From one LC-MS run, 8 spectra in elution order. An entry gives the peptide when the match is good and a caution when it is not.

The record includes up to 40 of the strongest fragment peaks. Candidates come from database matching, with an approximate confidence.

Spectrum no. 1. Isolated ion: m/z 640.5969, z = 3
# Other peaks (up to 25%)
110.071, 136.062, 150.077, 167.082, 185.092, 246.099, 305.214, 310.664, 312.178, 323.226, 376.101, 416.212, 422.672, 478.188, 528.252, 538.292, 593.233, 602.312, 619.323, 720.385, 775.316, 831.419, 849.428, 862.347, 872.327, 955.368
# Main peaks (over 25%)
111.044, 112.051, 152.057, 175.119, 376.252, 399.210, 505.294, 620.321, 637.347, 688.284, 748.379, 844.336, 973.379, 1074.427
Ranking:
  (tmtpro)-AEDQTES(ph)SC(cam)ESHR: highly likely
Calculated mass: 1918.7689 Da
Error: -0.0 ppm
Observed mass: 1918.769 Da
Peaks accounted for: 110.071: immonium H; 175.119: y1; 305.214: tag ion; 312.178: y2; 376.252: b1; 399.210: y3; 422.672: y7-H3PO4 2+; 505.294: b2; 528.252: y4; 602.312: b3-H2O; 620.321: b3; 688.284: y5; 720.385: a4; 748.379: b4; 775.316: y6; 831.419: b5-H2O; 844.336: y7-H3PO4; 849.428: b5; 973.379: y8-H3PO4; 1074.427: y9-H3PO4

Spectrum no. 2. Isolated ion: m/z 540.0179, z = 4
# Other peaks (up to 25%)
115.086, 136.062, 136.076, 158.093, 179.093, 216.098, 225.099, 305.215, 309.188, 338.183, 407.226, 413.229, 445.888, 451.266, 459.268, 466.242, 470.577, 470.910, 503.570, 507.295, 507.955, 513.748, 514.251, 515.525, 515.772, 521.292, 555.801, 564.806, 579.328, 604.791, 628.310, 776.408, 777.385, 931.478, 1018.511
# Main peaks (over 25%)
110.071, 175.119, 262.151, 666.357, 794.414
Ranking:
  (tmtpro)-RSS(ph)LSSHSHQSQIYR: about even
  (tmtpro)-RS(ph)SLSSHSHQSQIYR: about even
  (tmtpro)-RSSLSS(ph)HSHQSQIYR: less likely
Observed mass: 2156.042 Da
Peaks accounted for for the leading candidate: 110.071: immonium H; 136.076: immonium Y; 158.093: y1-NH3; 175.119: y1; 216.098: internal QS; 225.099: internal SH; 305.215: tag ion; 309.188: b3-H3PO4 2+; 338.183: y2; 451.266: y3; 466.242: y7 2+; 515.525: parent-H3PO4 4+; 515.772: parent-H3PO4 4+ M+1; 521.292: b7-H3PO4 2+; 564.806: b8-H3PO4 2+; 579.328: y4; 604.791: b8-H2O 2+; 666.357: y5; 776.408: y6-H2O; 777.385: y6-NH3; 794.414: y6; 931.478: y7; 1018.511: y8

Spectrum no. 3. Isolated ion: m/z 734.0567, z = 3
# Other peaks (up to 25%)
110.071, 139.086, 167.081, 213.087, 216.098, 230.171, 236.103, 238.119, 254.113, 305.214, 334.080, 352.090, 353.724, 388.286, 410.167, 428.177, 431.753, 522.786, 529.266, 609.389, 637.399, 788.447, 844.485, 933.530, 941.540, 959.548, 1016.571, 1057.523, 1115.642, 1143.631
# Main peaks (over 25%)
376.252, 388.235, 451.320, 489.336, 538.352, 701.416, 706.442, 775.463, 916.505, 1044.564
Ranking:
  (tmtpro)-ALPDSQQVPSS(ph)PASK(tmtpro): almost certain
Calculated mass: 2199.1434 Da
Error: +2.2 ppm
Observed mass: 2199.148 Da
Peaks accounted for: 213.087: internal PD; 216.098: internal SQ; 305.214: tag ion; 334.080: internal PSS(ph)-H2O; 352.090: internal PSS(ph); 353.724: y4 2+; 376.252: b1; 388.235: y5-H3PO4 2+; 428.177: internal PDSQ; 431.753: y6-H3PO4 2+; 451.320: y1; 489.336: b2; 529.266: y7 2+; 538.352: y2; 609.389: y3; 701.416: b4; 706.442: y4; 775.463: y5-H3PO4; 788.447: b5; 916.505: b6; 959.548: y7-H3PO4; 1016.571: a7; 1044.564: b7; 1057.523: y7; 1115.642: a8; 1143.631: b8

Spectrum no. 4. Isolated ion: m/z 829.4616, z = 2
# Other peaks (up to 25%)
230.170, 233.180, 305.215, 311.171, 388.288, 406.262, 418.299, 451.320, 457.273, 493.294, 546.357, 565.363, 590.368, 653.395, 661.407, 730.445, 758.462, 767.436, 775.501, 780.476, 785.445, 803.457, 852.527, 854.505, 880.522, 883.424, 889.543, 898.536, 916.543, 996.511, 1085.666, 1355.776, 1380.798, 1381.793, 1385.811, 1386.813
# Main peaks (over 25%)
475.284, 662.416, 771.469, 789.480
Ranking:
  (tmtpro)-TS(ph)PVNLPNK(tmtpro): almost certain
Calculated mass: 1656.9097 Da
Error: -0.6 ppm
Observed mass: 1656.909 Da
Peaks accounted for: 305.215: tag ion; 311.171: internal PVN; 406.262: b1; 451.320: y1; 475.284: b2-H3PO4; 565.363: y2; 662.416: y3; 775.501: y4; 780.476: parent-H3PO4 2+; 785.445: b5-H3PO4; 883.424: b5; 889.543: y5; 898.536: b6-H3PO4; 996.511: b6; 1085.666: y7

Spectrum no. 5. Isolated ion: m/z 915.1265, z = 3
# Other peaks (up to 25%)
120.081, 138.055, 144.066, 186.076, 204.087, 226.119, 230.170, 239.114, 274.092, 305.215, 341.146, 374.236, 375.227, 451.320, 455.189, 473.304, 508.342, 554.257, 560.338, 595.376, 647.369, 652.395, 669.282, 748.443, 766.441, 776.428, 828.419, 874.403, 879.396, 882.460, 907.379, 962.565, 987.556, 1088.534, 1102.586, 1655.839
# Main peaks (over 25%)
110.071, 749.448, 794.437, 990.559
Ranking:
  (tmtpro)-S(ph)VSSFPVPQDNVDTHPGSGK(tmtpro): highly likely
  (tmtpro)-SVS(ph)SFPVPQDNVDTHPGSGK(tmtpro): less likely
Calculated mass: 2742.3511 Da
Error: +2.4 ppm
Observed mass: 2742.358 Da
Peaks accounted for for the leading candidate: 110.071: immonium H; 120.081: immonium F; 226.119: internal PQ; 239.114: internal TH; 305.215: tag ion; 341.146: internal PQD; 375.227: y5 2+; 451.320: y1; 455.189: internal PQDN; 473.304: b2-H3PO4; 508.342: y2; 554.257: internal PQDNV; 560.338: b3-H3PO4; 595.376: y3; 647.369: b4-H3PO4; 652.395: y4; 669.282: internal PQDNVD; 749.448: y5; 794.437: b5-H3PO4; 828.419: y13 2+; 874.403: b5-H2O; 882.460: parent-H3PO4 3+; 987.556: y7; 990.559: b7-H3PO4; 1088.534: b7; 1102.586: y8; 1655.839: y13

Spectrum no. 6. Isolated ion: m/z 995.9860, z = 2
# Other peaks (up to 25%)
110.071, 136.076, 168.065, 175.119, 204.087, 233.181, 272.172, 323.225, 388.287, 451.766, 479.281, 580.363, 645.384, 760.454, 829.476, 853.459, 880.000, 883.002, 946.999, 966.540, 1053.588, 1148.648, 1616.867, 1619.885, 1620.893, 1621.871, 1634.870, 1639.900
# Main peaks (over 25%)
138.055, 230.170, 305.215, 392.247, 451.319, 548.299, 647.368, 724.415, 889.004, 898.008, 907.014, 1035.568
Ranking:
  (tmtpro)-SSS(ph)VLS(ph)LEGSEK(tmtpro): highly likely
Calculated mass: 1989.9558 Da
Error: +0.8 ppm
Observed mass: 1989.957 Da
Peaks accounted for: 305.215: tag ion; 392.247: b1; 451.319: y1; 479.281: b2; 548.299: b3-H3PO4; 580.363: y2; 647.368: b4-H3PO4; 724.415: y4; 760.454: b5-H3PO4; 853.459: y5; 946.999: parent-H3PO4 2+; 966.540: y6; 1035.568: y7-H3PO4; 1148.648: y8-H3PO4

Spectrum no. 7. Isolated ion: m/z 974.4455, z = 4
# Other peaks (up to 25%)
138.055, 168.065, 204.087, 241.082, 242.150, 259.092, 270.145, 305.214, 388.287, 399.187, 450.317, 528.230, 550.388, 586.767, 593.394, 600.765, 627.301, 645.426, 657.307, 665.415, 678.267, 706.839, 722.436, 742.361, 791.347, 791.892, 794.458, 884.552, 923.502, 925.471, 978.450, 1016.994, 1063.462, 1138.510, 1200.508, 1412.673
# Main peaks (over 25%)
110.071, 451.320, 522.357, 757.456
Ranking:
  (ac)-AGVEEVAASGSHLNGDLDPDDREEGAAS(ph)TAEEAAK(tmtpro): about even
  (ac)-AGVEEVAASGSHLNGDLDPDDREEGAAST(ph)AEEAAK(tmtpro): less likely
  (ac)-AGVEEVAAS(ph)GSHLNGDLDPDDREEGAASTAEEAAK(tmtpro): less likely
  (ac)-AGVEEVAASGS(ph)HLNGDLDPDDREEGAASTAEEAAK(tmtpro): less likely
Observed mass: 3893.753 Da
Peaks accounted for for the leading candidate: 110.071: immonium H; 241.082: internal EE-H2O; 242.150: a3; 259.092: internal EE; 270.145: b3; 305.214: tag ion; 399.187: b4; 451.320: y1; 522.357: y2; 528.230: b5; 593.394: y3; 627.301: b6; 722.436: y4; 1016.994: y17-H3PO4 2+

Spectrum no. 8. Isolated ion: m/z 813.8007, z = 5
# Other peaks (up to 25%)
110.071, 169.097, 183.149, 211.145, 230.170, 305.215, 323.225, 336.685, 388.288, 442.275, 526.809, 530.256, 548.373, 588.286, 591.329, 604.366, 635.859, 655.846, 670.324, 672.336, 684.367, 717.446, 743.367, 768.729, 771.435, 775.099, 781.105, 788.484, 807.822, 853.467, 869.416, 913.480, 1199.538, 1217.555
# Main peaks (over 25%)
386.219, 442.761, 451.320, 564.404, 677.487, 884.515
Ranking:
  (tmtpro)-HTEVLPAEEENDS(ph)LGADGTHGAGAMESAAGVLIK(tmtpro): more likely than not
  (tmtpro)-HTEVLPAEEENDSLGADGTHGAGAMES(ph)AAGVLIK(tmtpro): less likely
Observed mass: 4063.967 Da
Peaks accounted for for the leading candidate: 110.071: immonium H; 169.097: internal PA; 183.149: internal LP-CO; 211.145: internal LP; 305.215: tag ion; 336.685: b3 2+; 386.219: b4 2+; 442.275: b1; 442.761: b5 2+; 451.320: y1; 526.809: b7 2+; 564.404: y2; 591.329: b8 2+; 655.846: b9 2+; 677.487: y3; 771.435: b4; 869.416: b13-H3PO4 2+; 884.515: b5

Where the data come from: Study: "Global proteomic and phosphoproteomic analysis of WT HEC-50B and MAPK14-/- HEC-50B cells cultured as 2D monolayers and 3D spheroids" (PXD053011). In terms of species, the sample is from Homo sapiens. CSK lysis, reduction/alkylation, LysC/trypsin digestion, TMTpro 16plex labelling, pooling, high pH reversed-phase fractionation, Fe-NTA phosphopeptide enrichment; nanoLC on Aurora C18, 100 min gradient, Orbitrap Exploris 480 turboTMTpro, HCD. Recorded for this sample: strain: HEC-50B; material: cells; time: 12 days culture; extract: phosphopeptides (Fe-NTA enrichment); mixed conditions: wild type and MAPK14 knockout, 2D monolayer and 3D spheroid; fraction: 1. The enzyme used for digestion was trypsin. Acquired on Orbitrap Exploris 480 with HCD.